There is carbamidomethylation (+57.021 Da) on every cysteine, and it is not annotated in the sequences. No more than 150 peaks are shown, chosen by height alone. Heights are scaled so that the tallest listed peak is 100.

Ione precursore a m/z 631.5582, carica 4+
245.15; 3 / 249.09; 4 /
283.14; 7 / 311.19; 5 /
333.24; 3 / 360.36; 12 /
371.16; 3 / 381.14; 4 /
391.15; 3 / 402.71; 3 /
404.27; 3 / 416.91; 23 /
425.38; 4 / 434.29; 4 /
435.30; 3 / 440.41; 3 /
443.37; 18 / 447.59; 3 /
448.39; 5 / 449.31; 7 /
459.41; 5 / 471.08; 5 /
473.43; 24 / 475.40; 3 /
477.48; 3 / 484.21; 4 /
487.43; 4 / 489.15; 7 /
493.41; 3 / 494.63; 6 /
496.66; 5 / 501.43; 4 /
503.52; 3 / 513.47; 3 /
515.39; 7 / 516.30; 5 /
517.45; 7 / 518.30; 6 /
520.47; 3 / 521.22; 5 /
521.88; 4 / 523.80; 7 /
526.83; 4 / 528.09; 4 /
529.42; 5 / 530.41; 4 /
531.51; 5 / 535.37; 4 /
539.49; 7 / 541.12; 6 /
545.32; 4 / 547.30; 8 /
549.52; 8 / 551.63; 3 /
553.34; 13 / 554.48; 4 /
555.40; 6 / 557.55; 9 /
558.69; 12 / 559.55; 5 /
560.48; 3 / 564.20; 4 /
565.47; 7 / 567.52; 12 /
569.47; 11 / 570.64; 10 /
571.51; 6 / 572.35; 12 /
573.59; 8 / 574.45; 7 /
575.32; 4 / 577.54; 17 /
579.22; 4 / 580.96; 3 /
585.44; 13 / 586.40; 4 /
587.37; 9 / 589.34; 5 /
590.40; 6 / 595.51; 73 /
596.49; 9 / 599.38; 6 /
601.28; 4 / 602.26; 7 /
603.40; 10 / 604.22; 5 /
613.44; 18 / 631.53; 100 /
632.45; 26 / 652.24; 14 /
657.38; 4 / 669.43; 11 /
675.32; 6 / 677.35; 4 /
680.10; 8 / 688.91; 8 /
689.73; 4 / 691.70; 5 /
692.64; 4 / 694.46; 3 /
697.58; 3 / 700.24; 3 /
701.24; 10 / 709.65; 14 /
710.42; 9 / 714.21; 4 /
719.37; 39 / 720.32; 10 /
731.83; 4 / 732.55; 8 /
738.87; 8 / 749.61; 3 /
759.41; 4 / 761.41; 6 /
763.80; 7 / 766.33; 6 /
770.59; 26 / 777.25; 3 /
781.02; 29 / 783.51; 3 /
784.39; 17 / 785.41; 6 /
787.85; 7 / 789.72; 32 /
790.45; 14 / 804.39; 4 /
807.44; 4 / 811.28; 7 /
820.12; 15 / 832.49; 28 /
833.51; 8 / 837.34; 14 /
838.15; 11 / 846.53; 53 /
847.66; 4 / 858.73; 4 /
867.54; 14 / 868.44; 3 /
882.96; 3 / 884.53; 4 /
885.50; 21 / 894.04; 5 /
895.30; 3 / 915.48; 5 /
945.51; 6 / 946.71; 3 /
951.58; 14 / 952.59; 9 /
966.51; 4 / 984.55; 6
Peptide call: RSAGEAFIICGTLYVTN(deam)GYSGGTK (85%)
Modifications: deamidation on N17; Precursor error: -2.9 ppm; Cleavages seen: 12 of 23; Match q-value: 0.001; Observed mass: 2522.204 Da; Stretches of unproven order: R1-E5, G11-L13, G18-Y19, S20-K24
Explained peaks:
| m/z | ion |
|---|---|
| 360.36 | b7++ |
| 416.91 | b8++ |
| 449.31 | y5 |
| 473.43 | b9++ |
| 501.43 | b5 |
| 553.34 | b10++ |
| 572.35 | b6 |
| 669.43 | y7 |
| 688.91 | b13++ |
| 719.37 | b7 |
| 720.32 | b7 isotope |
| 770.59 | b14++ |
| 784.39 | y8 |
| 785.41 | y8 isotope |
| 789.72 | y15++ |
| 820.12 | b15++ |
| 832.49 | b8 |
| 833.51 | b8 isotope |
| 846.53 | y16++ |
| 885.50 | y9 |
| 945.51 | b9 |
| 946.71 | b9 isotope |
| 984.55 | y10 |

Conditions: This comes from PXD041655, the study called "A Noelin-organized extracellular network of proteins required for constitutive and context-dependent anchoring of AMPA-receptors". Organisms in this study: Mus musculus and Rattus norvegicus. Sample details: method: Orbitrap Elite, nanoLC-MS/MS, CID top-10, positive; genotype: wild type; treatment: affinity purification with anti-His-tag antibody. Digestion protease: trypsin. Fragmentation was done with CID. The fragment scans are low resolution (about ±0.5 m/z).